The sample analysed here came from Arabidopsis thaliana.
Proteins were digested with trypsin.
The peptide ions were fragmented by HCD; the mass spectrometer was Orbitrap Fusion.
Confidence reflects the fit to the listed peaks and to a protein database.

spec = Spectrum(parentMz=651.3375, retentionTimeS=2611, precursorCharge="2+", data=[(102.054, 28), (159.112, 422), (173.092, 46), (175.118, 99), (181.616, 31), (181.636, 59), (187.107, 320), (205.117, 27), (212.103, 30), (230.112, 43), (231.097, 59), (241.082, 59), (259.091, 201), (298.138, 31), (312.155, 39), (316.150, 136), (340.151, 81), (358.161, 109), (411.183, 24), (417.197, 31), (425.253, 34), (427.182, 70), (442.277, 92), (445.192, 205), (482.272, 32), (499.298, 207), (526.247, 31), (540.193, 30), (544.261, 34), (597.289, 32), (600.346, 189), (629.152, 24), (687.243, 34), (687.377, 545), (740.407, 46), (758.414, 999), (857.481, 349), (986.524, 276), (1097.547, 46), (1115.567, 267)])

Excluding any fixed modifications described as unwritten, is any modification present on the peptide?
No modification to report.

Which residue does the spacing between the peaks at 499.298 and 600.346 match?
The residue matching the gap of 101.048 is threonine (T), residue mass 101.048.

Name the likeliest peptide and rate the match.
SVEEVASTGPGIR
Estimated confidence: near certain

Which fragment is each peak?
175.118: y1 +R | 442.277: y4 +PGI | 499.298: y5 +G | 600.346: y6 +T | 687.377: y7 +S | 758.414: y8 +A | 857.481: y9 +V | 986.524: y10 +E | 1115.567: y11 +E | 187.107: b2 +SV | 316.150: b3 +E | 445.192: b4 +E | 544.261: b5 +V | 425.253: y4-NH3 | 482.272: y5-NH3 | 740.407: y8-H2O | 1097.547: y11-H2O | 298.138: b3-H2O | 427.182: b4-H2O | 526.247: b5-H2O | 597.289: b6-H2O | 159.112: a2 | 417.197: a4 | 212.103: internal GPG | 231.097: internal EE-CO | 241.082: internal EE-H2O | 259.091: internal EE | 340.151: internal VEE-H2O | 358.161: internal VEE | 102.054: Imm-E

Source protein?
Glycolate oxidase 1 (GLO1, Q9LRR9), residues 112 to 124; the same sequence is also encoded elsewhere (other genes: 11).

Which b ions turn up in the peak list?
b2, b3, b4 and b5.

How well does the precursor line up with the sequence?
Calculation gives m/z 651.3384, hence an error of -1.4 ppm.